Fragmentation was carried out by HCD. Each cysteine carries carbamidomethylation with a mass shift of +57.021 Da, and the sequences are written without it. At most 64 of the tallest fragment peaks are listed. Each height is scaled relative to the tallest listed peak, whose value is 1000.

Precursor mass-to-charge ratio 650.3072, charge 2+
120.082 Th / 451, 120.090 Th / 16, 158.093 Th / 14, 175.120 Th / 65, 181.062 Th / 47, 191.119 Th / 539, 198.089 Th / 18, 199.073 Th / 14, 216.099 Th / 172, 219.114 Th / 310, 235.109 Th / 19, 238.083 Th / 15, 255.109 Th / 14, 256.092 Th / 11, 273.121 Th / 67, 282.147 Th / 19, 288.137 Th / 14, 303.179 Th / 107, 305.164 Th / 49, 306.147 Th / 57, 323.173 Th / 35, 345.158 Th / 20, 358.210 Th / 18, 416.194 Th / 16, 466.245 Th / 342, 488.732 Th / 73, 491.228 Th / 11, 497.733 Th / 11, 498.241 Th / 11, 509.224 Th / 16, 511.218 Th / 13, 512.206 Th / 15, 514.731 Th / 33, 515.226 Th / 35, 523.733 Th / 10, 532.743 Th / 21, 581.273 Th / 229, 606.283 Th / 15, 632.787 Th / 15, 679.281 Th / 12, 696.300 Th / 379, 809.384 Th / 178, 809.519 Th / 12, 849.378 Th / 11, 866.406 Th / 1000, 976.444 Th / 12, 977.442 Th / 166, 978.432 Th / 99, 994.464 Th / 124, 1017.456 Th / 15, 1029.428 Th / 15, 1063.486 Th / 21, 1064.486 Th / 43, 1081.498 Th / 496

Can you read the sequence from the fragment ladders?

The neutral mass of the precursor (m/z 650.3072, 2+) is 1298.600 Da.

From the C-terminus, the y series, with water plus one proton (19.018) as its origin:
y1 175.120: +156.102 = R
y? 303.179: +128.059 = a gap that could be Q, or A + G
y? 466.245: +163.066 = Y
y? 581.273: +115.028 = D
y? 696.300: +115.027 = D
y? 809.384: +113.084 = L/I
y? 866.406: +57.022 = G
y? 994.464: +128.058 = Q
y? 1081.498: +87.034 = S
Beyond the last y ion, up to the whole peptide (MH+): 218.11 = a gap that could be A + F

b series, reading in from the N-terminus, initial value a proton (1.007):
b2 219.114: +218.107 = a gap that could be A + F
b3 306.147: +87.033 = S
b5 491.228: +185.081 = a gap that could be A + N, or G + Q

From these steps alone: <218.107>SQGLDDY<128.059>R. L = Leu or Ile.

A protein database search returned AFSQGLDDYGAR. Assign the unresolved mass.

The gap of 218.107 is AF, calculated 218.106.
The gap of 128.059 is GA, calculated 128.059.
Calculated mass 1298.589 Da; observed 1298.600 Da.

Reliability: high
Peak assignments: 175.120 -> y1, 303.179 -> y3, 466.245 -> y4, 581.273 -> y5, 696.300 -> y6, 809.384 -> y7, 866.406 -> y8, 994.464 -> y9, 497.733 -> y9^2, 1081.498 -> y10, 219.114 -> b2, 306.147 -> b3, 491.228 -> b5, 158.093 -> y1-NH3, 849.378 -> y8-NH3, 977.442 -> y9-NH3, 488.732 -> y9-H2O^2, 1063.486 -> y10-H2O, 532.743 -> y10-NH3^2, 288.137 -> b3-H2O, 416.194 -> b4-H2O, 191.119 -> a2, 198.089 -> internal SQ-H2O, 216.099 -> internal SQ, 235.109 -> internal FS, 255.109 -> internal SQG-H2O, 273.121 -> internal SQG, 120.082 -> imm(F)